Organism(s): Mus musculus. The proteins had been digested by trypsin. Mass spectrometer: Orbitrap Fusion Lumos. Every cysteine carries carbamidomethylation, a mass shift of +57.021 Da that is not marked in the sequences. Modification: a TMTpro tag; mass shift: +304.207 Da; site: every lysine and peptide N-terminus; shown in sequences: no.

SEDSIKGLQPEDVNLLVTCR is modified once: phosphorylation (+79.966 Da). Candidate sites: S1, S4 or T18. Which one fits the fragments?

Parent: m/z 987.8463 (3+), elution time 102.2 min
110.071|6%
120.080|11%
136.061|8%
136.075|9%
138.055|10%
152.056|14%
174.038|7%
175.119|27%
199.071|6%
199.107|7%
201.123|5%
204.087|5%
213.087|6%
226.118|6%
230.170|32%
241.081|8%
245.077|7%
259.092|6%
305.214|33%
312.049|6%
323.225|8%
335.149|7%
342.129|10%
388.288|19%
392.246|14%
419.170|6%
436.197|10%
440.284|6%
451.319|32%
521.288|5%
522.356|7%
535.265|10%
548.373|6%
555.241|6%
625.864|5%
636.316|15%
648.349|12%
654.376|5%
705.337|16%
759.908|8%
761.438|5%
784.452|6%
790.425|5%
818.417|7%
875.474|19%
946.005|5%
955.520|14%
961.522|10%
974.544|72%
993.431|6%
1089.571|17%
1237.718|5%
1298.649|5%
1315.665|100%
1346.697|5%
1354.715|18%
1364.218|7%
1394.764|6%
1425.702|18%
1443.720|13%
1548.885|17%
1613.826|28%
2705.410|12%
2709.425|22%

There is a fit between b1 at 392.246, b2 at 521.288 and b3 at 636.316 and S4, and none between b1 at 392.246, b2 at 521.288 and b3 at 636.316 and S1. The signal assigned to y8 at 974.544, y11 at 1315.665 and y14 at 1613.826 is compatible with S4 and not with T18. S4 bears the modification, and the peptide is SEDS[+79.9663]IKGLQPEDVNLLVTCR.

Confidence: 0.99
Peak annotations: 175.12 (y1), 201.12 (internal VT), 226.12 (internal QP), 245.08 (internal ED), 305.21 (whole tag), 335.15 (y2), 342.13 (internal PED), 392.25 (b1), 419.17 (y3-17), 436.20 (y3), 440.28 (internal VNLL), 521.29 (b2), 535.27 (y4), 555.24 (internal PEDVN), 625.86 (b6-98(2+)), 636.32 (b3), 648.35 (y5), 654.38 (b7-98(2+)), 705.34 (b4-98), 759.91 (b8(2+)), 761.44 (y6), 818.42 (b5-98), 875.47 (y7), 974.54 (y8), 1089.57 (y9), 1298.65 (y11-17), 1315.67 (y11), 1425.70 (y12-18), 1443.72 (y12), 1548.89 (b9-98), 1613.83 (y14)